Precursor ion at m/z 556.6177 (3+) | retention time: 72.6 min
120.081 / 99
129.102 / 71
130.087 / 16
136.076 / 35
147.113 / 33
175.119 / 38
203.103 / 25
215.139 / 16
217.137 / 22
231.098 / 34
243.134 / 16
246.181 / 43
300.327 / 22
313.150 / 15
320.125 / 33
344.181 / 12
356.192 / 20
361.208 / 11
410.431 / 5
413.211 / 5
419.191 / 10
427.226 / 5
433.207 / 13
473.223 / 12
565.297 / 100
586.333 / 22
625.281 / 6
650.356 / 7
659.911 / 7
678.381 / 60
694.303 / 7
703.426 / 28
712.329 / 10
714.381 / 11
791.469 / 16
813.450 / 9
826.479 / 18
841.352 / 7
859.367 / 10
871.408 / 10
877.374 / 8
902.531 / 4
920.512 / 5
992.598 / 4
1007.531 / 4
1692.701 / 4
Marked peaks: 147.11 -> y1 | 246.18 -> y2 | 361.21 -> y3 | 565.30 -> y5 | 678.38 -> y6 | 791.47 -> y7 | 920.51 -> y8 | 1007.53 -> y9 | 231.10 -> b2 | 344.18 -> b3 | 473.22 -> b4 | 877.37 -> b8 | 129.10 -> y1-H2O | 130.09 -> y1-NH3 | 859.37 -> b8-H2O | 203.10 -> a2 | 215.14 -> internal EL-CO | 243.13 -> internal EL | 320.13 -> internal GFD | 419.19 -> internal GFDV | 433.21 -> internal IGFD | 120.08 -> imm F
Hits:
1. TELESTSEIIGFDVK: almost certain, 99%
PTMs: none | Error: +0.7 ppm | Intensity explained: 67% | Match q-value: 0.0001 | Organism: Mus musculus

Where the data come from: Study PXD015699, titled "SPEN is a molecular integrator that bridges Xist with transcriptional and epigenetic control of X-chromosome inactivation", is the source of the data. This one is from Mus musculus. The sample: material: nuclear extract; extract: GFP-trap immunoprecipitate. The peptides result from digestion with trypsin. Fragmentation was carried out by HCD, with Q Exactive HF-X as the instrument.